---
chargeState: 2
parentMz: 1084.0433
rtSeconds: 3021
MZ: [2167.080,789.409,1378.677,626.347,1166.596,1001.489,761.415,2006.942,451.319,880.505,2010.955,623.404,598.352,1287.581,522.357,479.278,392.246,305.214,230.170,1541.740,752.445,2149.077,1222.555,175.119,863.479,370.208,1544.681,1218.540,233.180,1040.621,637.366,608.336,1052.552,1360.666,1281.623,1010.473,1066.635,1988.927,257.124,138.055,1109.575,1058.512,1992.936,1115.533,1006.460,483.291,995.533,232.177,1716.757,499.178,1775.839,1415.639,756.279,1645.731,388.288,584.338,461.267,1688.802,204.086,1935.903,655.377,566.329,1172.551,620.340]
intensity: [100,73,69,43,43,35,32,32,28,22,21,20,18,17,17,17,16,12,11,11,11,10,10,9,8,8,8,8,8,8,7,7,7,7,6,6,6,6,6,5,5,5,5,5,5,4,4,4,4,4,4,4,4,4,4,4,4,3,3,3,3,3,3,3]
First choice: [+304.2071]-SSFYPDGGGDQETAK[+304.2071], probability 99%
Modifications: a TMTpro tag on the N-terminus and a TMTpro tag on K15 | Calculated mass: 2166.0726 Da | Explained intensity: 77% | Residues the ladder does not order: none
Annotation: 451.319 [y1 +K[+304.2071]], 522.357 [y2 +A], 623.404 [y3 +T], 752.445 [y4 +E], 880.505 [y5 +Q], 995.533 [y6 +D], 1052.552 [y7 +G], 1109.575 [y8 +G], 1166.596 [y9 +G], 1281.623 [y10 +D], 1378.677 [y11 +P], 1541.740 [y12 +Y], 1688.802 [y13 +F], 1775.839 [y14 +S], 392.246 [b1 +[+304.2071]-S], 479.278 [b2 +S], 626.347 [b3 +F], 789.409 [b4 +Y], 1001.489 [b6 +PD], 1058.512 [b7 +G], 1115.533 [b8 +G], 1172.551 [b9 +G], 1287.581 [b10 +D], 1415.639 [b11 +Q], 1544.681 [b12 +E], 1645.731 [b13 +T], 1716.757 [b14 +A], 863.479 [y5-17], 1360.666 [y11-18], 461.267 [b2-18], 608.336 [b3-18], 598.352 [a3], 761.415 [a4], 2167.080 [p], 499.178 [PDGGGD internal], 305.214 [intact tag]

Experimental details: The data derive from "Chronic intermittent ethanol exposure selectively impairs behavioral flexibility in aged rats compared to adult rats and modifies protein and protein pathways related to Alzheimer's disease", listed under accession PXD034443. The material is from Rattus norvegicus. Sample details: material: hippocampus; time: aged (70 weeks old at start); tmt mix: ethanol gavage and water gavage rats; fraction: 20. Enzyme used for proteolysis: trypsin. Instrument for these spectra: Q Exactive HF.